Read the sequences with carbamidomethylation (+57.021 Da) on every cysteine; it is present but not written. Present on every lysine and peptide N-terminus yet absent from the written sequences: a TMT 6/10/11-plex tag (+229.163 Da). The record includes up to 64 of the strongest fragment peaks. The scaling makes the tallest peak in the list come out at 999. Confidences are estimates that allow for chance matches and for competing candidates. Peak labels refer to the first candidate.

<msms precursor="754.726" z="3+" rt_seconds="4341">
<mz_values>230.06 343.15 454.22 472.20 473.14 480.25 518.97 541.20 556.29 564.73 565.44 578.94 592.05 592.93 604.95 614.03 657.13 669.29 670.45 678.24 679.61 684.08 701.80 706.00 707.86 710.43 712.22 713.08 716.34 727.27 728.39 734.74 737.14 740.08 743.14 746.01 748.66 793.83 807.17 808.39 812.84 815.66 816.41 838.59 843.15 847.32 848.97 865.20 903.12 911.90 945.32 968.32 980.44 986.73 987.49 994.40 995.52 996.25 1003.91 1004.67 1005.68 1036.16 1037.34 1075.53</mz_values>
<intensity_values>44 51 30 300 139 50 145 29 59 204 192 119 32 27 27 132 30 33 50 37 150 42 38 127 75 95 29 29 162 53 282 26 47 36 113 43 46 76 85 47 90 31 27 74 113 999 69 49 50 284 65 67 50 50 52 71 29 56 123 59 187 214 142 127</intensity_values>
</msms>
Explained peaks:
- 847.32: b13-H3PO4^2
- 472.20: y4
- 728.39: y12^2
- 1036.16: b7
- 564.73: y10-H3PO4^2 or b13-H3PO4^3
- 518.97: b7^2
- 1037.34: b7 13C
- 614.03: y10^2
- 578.94: b3
- 812.84: b12^2
- 807.17: b5
- 343.15: b1
- 678.24: b4
- 592.05: b8^2
Candidate: LHVVENDFVGRQS[Phospho]PVTR
ID confidence: near certain
Modifications: phosphorylation on S13; Formula: C93[13C]4H158N28[15N]O31P; From protein: Plakophilin-2 (Pkp2, Q9CQ73); Residues: 90-106; Observed mass: 2261.156 Da; Order not fixed by the main ion series: H2-V3, N6-D7, V9-Q12, P14-R17

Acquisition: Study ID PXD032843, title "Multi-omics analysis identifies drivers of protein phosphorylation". Material from Mus musculus was analysed. The study asks which genetic factors drive protein phosphorylation across genetically diverse mice. Heart, kidney and liver from one male and one female mouse of each of 58 Collaborative Cross strains were profiled for proteins, phosphopeptides and transcripts. Phosphorylation QTL were mapped and mediation analysis identified kinases and other regulators. Each run is a TMT multiplex of many mice. Experimental condition: strain: Collaborative Cross strains (mixed in multiplex); material: liver; treatment: fasted 6 hours; extract: Fe-NTA phosphopeptide enrichment; multiplexed samples: male and female mice of 58 Collaborative Cross strains plus pooled reference. Digestion protease: trypsin. Fragmentation | CID. MS2 resolution: low (0.5 m/z tolerance).